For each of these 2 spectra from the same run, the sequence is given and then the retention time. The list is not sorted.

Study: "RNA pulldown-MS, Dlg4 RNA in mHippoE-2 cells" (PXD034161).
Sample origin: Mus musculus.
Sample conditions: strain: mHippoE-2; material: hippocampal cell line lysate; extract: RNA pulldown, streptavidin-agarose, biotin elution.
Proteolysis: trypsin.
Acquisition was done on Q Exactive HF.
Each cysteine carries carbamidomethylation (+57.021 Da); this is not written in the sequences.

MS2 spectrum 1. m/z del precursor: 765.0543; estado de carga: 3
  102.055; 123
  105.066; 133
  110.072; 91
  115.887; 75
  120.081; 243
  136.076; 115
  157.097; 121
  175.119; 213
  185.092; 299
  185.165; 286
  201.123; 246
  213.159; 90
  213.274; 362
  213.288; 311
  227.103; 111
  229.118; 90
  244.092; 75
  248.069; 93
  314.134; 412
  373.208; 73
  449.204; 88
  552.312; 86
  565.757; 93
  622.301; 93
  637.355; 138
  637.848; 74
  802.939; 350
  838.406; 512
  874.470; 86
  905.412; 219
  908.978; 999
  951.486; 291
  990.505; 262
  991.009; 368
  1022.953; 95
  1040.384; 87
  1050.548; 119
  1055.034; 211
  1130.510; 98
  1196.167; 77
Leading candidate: SPEYPDGRDIIVIGNDITYR
Confidence: very high
Also possible: none close
Annotation:
- immonium E, 102.06
- immonium Y, 136.08
- a2, 157.10
- y1, 175.12
- b2, 185.09
- internal-IV-CO, 185.17
- internal-DI-CO, 201.12
- internal-IV, 213.16
- internal-PE, 227.10
- internal-DI, 229.12
- b3, 314.13
- y4, 552.31
- b10^2, 565.76
- b11^2, 622.30
- y14^2, 802.94
- y7, 838.41
- y16^2, 908.98
- y8, 951.49
- y17^2, 990.51
- y17^2 M+1, 991.01
- y9, 1050.55
- y18^2, 1055.03
- b10, 1130.51
Elution time: 71.6 minutes

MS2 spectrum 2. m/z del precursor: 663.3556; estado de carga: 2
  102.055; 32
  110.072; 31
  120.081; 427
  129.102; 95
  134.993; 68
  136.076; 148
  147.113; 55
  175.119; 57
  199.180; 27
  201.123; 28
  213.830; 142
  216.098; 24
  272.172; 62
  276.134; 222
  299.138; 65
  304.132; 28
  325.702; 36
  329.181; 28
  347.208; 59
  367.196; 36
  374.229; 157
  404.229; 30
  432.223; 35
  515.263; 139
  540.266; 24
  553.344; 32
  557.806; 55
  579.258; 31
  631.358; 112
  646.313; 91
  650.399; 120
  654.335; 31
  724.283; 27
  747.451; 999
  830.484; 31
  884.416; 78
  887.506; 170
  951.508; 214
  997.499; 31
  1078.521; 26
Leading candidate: AGFVGM[Oxidation]PPPALPR
Confidence: very high
Also possible: none close
Annotation:
- immonium F, 120.08
- y1, 175.12
- y2, 272.17
- b3, 276.13
- internal-VGM[Oxidation], 304.13
- y6^2, 325.70
- y7^2, 374.23
- a5, 404.23
- b5, 432.22
- b6-CH4SO, 515.26
- y5, 553.34
- b6, 579.26
- precursor-CH4SO^2, 631.36
- y6, 650.40
- y7, 747.45
- y8-CH4SO, 830.48
- y9-CH4SO, 887.51
- y9, 951.51
Elution time: 57.6 minutes